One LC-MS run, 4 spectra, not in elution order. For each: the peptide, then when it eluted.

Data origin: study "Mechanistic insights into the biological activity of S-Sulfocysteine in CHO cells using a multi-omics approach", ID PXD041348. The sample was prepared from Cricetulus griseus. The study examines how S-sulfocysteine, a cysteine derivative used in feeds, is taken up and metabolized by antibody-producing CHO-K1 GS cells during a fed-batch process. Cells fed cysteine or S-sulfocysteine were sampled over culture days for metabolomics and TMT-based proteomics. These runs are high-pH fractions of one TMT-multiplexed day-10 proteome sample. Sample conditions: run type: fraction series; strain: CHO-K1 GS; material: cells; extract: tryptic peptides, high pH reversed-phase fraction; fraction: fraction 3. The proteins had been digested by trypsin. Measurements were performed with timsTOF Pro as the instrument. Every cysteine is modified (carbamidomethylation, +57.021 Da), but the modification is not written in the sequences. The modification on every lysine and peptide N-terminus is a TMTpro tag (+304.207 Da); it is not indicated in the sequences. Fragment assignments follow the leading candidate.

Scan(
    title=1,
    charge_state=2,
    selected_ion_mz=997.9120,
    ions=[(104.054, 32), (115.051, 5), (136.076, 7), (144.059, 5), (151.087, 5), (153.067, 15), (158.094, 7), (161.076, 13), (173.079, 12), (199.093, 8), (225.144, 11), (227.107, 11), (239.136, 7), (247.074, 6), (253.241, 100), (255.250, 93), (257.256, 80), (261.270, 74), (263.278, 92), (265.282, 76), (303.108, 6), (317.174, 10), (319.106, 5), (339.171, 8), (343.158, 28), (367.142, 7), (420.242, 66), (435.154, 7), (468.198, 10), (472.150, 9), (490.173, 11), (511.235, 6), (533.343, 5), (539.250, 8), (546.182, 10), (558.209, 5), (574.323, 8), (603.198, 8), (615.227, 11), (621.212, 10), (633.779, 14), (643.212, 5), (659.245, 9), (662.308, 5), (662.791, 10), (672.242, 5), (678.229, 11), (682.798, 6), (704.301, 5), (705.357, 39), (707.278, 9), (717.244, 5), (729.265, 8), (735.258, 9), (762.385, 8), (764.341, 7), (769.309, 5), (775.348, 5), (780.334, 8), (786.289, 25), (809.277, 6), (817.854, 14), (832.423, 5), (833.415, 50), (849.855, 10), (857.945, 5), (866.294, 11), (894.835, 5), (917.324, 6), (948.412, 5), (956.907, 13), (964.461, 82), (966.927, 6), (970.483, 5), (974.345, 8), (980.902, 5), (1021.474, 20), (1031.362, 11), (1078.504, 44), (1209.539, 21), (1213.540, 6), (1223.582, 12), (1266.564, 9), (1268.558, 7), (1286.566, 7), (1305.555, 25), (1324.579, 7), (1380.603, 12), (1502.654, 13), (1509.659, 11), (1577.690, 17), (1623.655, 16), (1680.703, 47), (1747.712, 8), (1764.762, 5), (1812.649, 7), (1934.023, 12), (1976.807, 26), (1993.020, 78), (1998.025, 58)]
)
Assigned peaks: y5 at 468.198, y6 +M(ox) at 615.227, y7 +G at 672.242, y8 +G at 729.265, y9 +G at 786.289, y10 +M at 917.324, y11 +G at 974.345, y12 +G at 1031.362, b1 +D at 420.242, b3 +PG at 574.323, b4 +M at 705.357, b5 +G at 762.385, b6 +A at 833.415, b7 +M at 964.461, b8 +G at 1021.474, b9 +G at 1078.504, b10 +M at 1209.539, b11 +G at 1266.564, b13 +GG at 1380.603, b12-H2O at 1305.555, b16-CH4SO at 1577.690, b16-H2O at 1623.655, b17-H2O at 1680.703, int GGGM(ox) at 319.106, immonium M at 104.054
Rank 1: DPGMGAMGGMGGGM(ox)GGGMF
Estimated probability: 95%
Retention time: 132.7 min

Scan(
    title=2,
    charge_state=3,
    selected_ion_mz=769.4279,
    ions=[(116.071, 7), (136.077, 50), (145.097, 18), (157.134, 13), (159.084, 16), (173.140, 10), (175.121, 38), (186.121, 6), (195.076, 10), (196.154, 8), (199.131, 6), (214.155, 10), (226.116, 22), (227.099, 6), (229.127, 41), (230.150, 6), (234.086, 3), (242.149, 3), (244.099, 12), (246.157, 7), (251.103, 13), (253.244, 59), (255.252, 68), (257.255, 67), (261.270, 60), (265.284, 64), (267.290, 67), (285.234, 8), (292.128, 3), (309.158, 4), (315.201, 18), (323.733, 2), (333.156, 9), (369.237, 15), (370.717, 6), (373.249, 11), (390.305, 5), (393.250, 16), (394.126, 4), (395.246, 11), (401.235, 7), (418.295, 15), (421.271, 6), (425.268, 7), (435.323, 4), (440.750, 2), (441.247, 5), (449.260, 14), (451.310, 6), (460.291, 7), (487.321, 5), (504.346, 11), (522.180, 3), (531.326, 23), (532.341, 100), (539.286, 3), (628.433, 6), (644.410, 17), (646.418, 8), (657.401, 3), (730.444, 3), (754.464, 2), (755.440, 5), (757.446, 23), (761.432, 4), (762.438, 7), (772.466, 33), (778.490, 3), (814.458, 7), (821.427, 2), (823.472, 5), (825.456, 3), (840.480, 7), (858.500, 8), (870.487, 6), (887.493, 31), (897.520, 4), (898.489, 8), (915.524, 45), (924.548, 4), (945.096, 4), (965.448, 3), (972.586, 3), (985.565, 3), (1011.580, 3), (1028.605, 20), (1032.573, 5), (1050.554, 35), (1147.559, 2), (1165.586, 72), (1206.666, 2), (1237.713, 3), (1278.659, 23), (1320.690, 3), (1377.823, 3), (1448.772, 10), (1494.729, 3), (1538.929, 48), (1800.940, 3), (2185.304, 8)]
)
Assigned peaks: y1 +R at 175.121, y2 +A at 246.157, y4 +LT at 460.291, y5 +A at 531.326, y6 +L at 644.410, y7 +Q at 772.466, y8 +D at 887.493, y9 +Y at 1050.554, y10 +D at 1165.586, y11 +I at 1278.659, y13 +GL at 1448.772, b1 +L at 418.295, b2 +N at 532.341, b4 +PQ at 757.446, b5 +T at 858.500, b6 +G at 915.524, b7 +L at 1028.605, y2-NH3 at 229.127, y7-H2O at 754.464, y7-NH3 at 755.440, y10-H2O at 1147.559, b5-H2O at 840.480, b6-H2O at 897.520, b6-NH3 at 898.489, b7-NH3 at 1011.580, a1 at 390.305, a2 at 504.346, int QL-CO at 214.155, int QL at 242.149, int DYD at 394.126, int DYDQ at 522.180, immonium Y at 136.077
Rank 1: LNPQTGLIDYDQLALTAR
Estimated probability: 99%
Retention time: 143.1 min

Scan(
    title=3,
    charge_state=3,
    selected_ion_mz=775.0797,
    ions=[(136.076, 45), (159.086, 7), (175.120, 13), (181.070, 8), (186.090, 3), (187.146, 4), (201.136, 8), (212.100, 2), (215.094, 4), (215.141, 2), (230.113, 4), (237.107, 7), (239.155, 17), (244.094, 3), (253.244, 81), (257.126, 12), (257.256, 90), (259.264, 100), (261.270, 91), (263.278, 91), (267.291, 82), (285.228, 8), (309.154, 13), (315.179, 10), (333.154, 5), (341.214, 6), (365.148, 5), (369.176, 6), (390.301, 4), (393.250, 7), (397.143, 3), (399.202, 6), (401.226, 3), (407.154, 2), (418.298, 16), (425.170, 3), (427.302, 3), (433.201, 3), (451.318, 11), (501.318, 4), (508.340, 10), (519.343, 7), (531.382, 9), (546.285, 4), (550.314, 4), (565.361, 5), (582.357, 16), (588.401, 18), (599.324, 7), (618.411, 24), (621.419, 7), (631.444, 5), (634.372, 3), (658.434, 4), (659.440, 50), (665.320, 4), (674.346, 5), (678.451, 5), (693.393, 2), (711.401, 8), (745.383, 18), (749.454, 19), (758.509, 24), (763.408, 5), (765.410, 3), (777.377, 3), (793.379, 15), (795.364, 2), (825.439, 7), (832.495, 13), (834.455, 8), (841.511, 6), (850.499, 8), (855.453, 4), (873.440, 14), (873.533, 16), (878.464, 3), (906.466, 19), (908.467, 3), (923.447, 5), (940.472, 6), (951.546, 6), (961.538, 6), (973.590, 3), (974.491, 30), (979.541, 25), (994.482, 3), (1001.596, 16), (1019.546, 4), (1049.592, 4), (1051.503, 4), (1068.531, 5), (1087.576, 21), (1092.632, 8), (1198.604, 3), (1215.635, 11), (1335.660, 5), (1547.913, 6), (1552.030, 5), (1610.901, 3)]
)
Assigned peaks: y1 +K at 451.318, y2 +M at 582.357, y3 +E at 711.401, y4 +N at 825.439, y5 +D at 940.472, y6 +Q at 1068.531, b1 +L at 418.298, b2 +T at 519.343, b3 +V at 618.411, b4 +M at 749.454, b5 +T at 850.499, b6 +E at 979.541, b7 +L at 1092.632, y3-H2O at 693.393, y5-NH3 at 923.447, y6-NH3 at 1051.503, b5-H2O at 832.495, b6-H2O at 961.538, a1 at 390.301, a6 at 951.546, immonium Y at 136.076
Rank 1: LTVMTELYQDNEMK
Estimated probability: 99%
Retention time: 142.0 min

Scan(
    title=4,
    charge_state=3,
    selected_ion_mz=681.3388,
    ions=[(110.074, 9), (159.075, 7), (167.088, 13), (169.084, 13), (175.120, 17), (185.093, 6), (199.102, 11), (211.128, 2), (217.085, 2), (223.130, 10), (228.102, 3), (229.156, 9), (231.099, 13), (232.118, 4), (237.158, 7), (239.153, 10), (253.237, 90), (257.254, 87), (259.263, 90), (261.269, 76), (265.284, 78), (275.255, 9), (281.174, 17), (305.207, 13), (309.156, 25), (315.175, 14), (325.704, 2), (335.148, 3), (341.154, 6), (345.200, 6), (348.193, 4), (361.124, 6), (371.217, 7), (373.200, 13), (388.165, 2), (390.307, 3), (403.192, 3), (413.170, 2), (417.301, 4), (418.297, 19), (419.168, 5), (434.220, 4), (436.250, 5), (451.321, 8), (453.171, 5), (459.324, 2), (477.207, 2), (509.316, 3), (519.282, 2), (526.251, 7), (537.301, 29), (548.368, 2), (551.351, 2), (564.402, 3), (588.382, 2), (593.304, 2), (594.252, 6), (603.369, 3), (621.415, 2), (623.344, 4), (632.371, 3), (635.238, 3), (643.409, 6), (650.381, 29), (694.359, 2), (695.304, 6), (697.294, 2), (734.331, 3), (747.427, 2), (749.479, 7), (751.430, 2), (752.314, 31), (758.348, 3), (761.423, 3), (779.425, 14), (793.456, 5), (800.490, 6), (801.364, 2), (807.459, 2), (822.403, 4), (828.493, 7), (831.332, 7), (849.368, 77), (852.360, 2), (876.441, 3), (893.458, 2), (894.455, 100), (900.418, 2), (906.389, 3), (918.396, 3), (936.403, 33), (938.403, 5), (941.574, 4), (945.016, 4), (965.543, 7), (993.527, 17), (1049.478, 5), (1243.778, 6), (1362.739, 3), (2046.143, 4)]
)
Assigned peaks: y1 +R at 175.120, y2 +C at 335.148, y3 +V at 434.220, y4 +C at 594.252, y5 +T at 695.304, y6 +G at 752.314, y7 +P at 849.368, y8 +S at 936.403, y9 +L at 1049.478, b1 +M at 436.250, b2 +T at 537.301, b3 +I at 650.381, b4 +E at 779.425, b5 +D at 894.455, b6 +V at 993.527, y8-H2O at 918.396, b2-H2O at 519.282, b3-H2O at 632.371, b4-H2O at 761.423, b5-H2O at 876.441, a2 at 509.316, a4 at 751.430
Rank 1: MTIEDVLSPGTCVCR
Estimated probability: 99%
Likely co-fragmented peptide: LPQGQLPEGELPAQAAAGAGIK (4+, m/z 681.90): y1 at 451.321, y2 at 564.402, b3 at 643.409, y5 at 749.479, b5 at 828.493, b6 at 941.574
Retention time: 128.0 min